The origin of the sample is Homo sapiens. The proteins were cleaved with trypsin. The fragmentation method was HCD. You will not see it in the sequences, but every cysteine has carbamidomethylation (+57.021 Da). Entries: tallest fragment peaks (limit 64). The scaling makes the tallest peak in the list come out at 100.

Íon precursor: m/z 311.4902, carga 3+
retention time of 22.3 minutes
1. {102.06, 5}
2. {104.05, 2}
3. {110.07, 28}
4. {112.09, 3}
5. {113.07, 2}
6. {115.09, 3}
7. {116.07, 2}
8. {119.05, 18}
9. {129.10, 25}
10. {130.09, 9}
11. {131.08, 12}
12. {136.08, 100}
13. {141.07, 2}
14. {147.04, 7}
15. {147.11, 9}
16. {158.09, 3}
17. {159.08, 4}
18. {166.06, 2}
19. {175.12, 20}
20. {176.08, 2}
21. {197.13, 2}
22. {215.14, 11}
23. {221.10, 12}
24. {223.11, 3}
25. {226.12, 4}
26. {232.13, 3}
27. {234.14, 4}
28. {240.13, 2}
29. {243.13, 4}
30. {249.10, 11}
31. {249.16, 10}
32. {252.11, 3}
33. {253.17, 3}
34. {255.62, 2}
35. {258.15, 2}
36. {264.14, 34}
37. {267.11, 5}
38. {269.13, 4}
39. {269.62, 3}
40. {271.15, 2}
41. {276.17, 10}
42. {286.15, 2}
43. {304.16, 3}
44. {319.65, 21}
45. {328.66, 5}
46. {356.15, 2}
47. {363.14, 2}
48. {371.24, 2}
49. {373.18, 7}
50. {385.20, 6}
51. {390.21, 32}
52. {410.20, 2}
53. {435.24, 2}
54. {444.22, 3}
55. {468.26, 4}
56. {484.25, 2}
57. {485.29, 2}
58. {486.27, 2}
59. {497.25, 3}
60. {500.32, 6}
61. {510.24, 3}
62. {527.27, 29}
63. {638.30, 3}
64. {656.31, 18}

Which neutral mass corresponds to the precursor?
First m/z − 1.00728, then × 3: 931.449 Da.

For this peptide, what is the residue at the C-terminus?
Arginine (R).

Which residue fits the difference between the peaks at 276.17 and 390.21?
Taking the difference yields 114.04, in agreement with asparagine (N), residue mass 114.04.

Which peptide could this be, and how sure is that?
1. YIEHNTR, probability 0.99

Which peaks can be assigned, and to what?
| m/z | ion |
|---|---|
| 102.06 | imm. E |
| 110.07 | imm. H |
| 112.09 | imm. R-17 |
| 136.08 | imm. Y |
| 158.09 | y1-17 |
| 175.12 | y1 |
| 215.14 | IE-28 internal |
| 243.13 | IE internal |
| 249.10 | EH-18 internal |
| 249.16 | a2 |
| 252.11 | HN internal |
| 255.62 | y4-17^2 |
| 258.15 | y2-18 |
| 264.14 | y4^2 |
| 267.11 | EH internal |
| 276.17 | y2 |
| 319.65 | y5-18^2 |
| 328.66 | y5^2 |
| 373.18 | y3-17 |
| 385.20 | y6^2 |
| 390.21 | y3 |
| 510.24 | y4-17 |
| 527.27 | y4 |
| 638.30 | y5-18 |
| 656.31 | y5 |

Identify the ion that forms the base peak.
The ion imm. Y accounts for m/z 136.08: the immonium ion of tyrosine.